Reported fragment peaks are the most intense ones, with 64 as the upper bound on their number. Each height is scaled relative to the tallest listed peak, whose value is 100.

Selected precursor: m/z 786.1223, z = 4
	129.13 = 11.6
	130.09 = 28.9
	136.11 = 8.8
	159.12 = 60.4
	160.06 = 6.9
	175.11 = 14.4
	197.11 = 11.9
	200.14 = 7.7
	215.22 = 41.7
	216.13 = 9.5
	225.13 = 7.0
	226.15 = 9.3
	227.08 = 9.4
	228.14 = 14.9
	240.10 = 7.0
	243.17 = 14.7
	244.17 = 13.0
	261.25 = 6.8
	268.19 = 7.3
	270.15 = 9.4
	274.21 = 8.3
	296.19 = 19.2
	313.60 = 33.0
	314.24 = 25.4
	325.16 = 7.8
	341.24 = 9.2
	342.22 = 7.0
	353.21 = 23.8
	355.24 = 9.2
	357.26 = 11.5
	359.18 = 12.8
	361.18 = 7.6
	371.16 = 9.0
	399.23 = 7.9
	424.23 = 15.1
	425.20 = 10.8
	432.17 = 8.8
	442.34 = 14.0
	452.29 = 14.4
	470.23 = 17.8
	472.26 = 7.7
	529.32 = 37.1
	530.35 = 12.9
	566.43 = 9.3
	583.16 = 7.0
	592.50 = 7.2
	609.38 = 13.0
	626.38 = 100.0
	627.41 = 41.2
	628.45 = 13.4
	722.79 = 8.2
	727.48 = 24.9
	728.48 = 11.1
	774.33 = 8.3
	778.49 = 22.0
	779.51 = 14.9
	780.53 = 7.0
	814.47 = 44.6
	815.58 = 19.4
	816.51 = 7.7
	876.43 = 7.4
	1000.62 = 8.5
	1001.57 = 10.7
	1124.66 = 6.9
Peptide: ELAGVLPQVHGS[Phospho]WESLNEDWSTPPASVR
ID confidence: moderate, 65%
Other possibilities: ELAGVLPQVHGSWES[Phospho]LNEDWSTPPASVR, very low, 30%
Precursor neutral mass: 3140.460 Da
Peaks accounted for for the leading candidate: 159.12 [imm W], 175.11 [y1], 215.22 [a2], 225.13 [b2-H2O], 243.17 [b2], 274.21 [y2], 296.19 [b3-H2O], 313.60 [y6++], 314.24 [b3], 353.21 [b4-H2O], 361.18 [y3], 371.16 [b4], 432.17 [y4], 452.29 [b5-H2O], 470.23 [b5], 529.32 [y5], 530.35 [y5 iso1], 609.38 [y6-NH3], 626.38 [y6], 627.41 [y6 iso1], 727.48 [y7], 728.48 [y7 iso1], 814.47 [y8], 815.58 [y8 iso1], 1000.62 [y9 or y18-H3PO4++]

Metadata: The sample comes from Mus musculus. The peptides were measured on Orbitrap Fusion Lumos. Fragment tolerance: 0.5 m/z.